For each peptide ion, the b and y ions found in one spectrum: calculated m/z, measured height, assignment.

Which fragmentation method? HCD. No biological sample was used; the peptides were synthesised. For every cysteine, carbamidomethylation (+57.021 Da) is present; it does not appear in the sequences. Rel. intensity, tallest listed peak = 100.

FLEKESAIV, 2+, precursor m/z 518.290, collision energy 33
<peaks>
[118.086,63] <y(1)+>
[231.170,19] <y(2)+>
[261.160,24] <b(2)+>
[367.690,1] <b(6)++>
[388.213,1] <y(7)++>
[390.202,10] <b(3)+>
[403.208,3] <b(7)++>
[518.297,6] <b(4)+>
[646.377,5] <y(6)+>
[647.340,14] <b(5)+>
[734.372,13] <b(6)+>
[775.420,19] <y(7)+>
[805.409,100] <b(7)+>
[888.504,4] <y(8)+>
[918.493,19] <b(8)+>
</peaks>

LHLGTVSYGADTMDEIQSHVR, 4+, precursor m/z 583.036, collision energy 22
<peaks>
[251.150,2] <b(2)+>
[354.706,7] <b(7)++>
[364.234,3] <b(3)+>
[464.748,8] <b(9)++>
[486.893,6] <y(13)+++>
[492.249,8] <y(8)++>
[498.278,3] <y(4)+>
[500.267,3] <b(10)++>
[522.303,4] <b(5)+>
[541.247,25] <y(14)+++>
[557.780,13] <b(11)++>
[570.258,6] <y(15)+++>
[608.293,23] <y(10)++>
[621.372,14] <b(6)+>
[626.337,5] <y(5)+>
[665.806,43] <y(11)++>
[701.325,29] <y(12)++>
[708.404,24] <b(7)+>
[729.836,100] <y(13)++>
[739.421,1] <y(6)+>
[811.367,24] <y(14)++>
[854.883,12] <y(15)++>
[868.464,3] <y(7)+>
[871.467,4] <b(8)+>
[928.489,6] <b(9)+>
[983.490,4] <y(8)+>
</peaks>

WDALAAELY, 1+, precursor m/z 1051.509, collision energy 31
<peaks>
[182.081,7] <y(1)+>
[295.165,10] <y(2)+>
[302.114,37] <b(2)+>
[373.151,100] <b(3)+>
[486.235,18] <b(4)+>
[557.272,19] <b(5)+>
[628.309,16] <b(6)+>
[757.352,22] <b(7)+>
[870.436,8] <b(8)+>
</peaks>